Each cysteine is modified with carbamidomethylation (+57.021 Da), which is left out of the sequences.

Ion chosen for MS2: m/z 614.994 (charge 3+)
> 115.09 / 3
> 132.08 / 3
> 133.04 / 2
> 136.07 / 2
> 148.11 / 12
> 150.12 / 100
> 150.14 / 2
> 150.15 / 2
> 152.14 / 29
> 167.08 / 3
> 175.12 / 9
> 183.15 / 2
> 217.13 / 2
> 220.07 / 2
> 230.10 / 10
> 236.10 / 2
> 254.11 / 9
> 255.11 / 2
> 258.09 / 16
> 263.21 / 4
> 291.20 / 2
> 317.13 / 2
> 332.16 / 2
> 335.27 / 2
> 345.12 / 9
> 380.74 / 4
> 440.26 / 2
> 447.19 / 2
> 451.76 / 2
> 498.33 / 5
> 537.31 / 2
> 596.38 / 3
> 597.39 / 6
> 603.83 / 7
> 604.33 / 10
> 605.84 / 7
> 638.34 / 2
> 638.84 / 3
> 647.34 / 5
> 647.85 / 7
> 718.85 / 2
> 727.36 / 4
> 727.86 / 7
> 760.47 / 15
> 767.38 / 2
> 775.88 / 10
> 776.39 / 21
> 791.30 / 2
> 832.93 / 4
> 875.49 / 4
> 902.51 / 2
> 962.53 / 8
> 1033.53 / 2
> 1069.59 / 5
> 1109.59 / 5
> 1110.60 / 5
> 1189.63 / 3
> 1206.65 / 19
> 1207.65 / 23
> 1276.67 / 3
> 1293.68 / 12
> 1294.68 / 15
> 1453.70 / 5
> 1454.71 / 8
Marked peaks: 133.04 -> imm(C(cam)), 136.07 -> imm(Y), 152.14 -> a(1), 175.12 -> y(1), 332.16 -> internal-SPF, 335.27 -> y(2), 345.12 -> internal-PCS, 380.74 -> y(5)++, 447.19 -> internal-PFSD, 498.33 -> y(3), 597.39 -> y(4), 603.83 -> y(9)++, 604.33 -> y(9)++ isotope, 638.34 -> y(10)-H2O++, 638.84 -> y(10)-NH3++, 647.34 -> y(10)++, 647.85 -> y(10)++ isotope, 718.85 -> y(11)-NH3++, 727.36 -> y(11)++, 760.47 -> y(5), 767.38 -> y(12)-NH3++, 775.88 -> y(12)++, 875.49 -> y(6), 962.53 -> y(7), 1109.59 -> y(8), 1110.60 -> y(8) isotope, 1189.63 -> y(9)-NH3, 1206.65 -> y(9), 1207.65 -> y(9) isotope, 1276.67 -> y(10)-NH3, 1293.68 -> y(10), 1294.68 -> y(10) isotope, 1453.70 -> y(11), 1454.71 -> y(11) isotope
Putative IDs:
* [Dimethyl:2H(4)]-FIPCSPFSDYVYK[Dimethyl:2H(4)]R | very likely, 90%
Modified residues: a deuterated dimethyl label on the N-terminus and a deuterated dimethyl label on K13; Elemental formula: C88H119[2H]8N19O22S; Source protein: Dihydropyrimidinase-related protein 3 (Dpysl3, Q62188); Organism: Mus musculus; Observed mass: 1841.960 Da

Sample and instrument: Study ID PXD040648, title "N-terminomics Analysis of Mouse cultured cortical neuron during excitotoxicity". The sample material stems from Mus musculus. The proteins were cleaved with trypsin. Acquired on LTQ Orbitrap with HCD.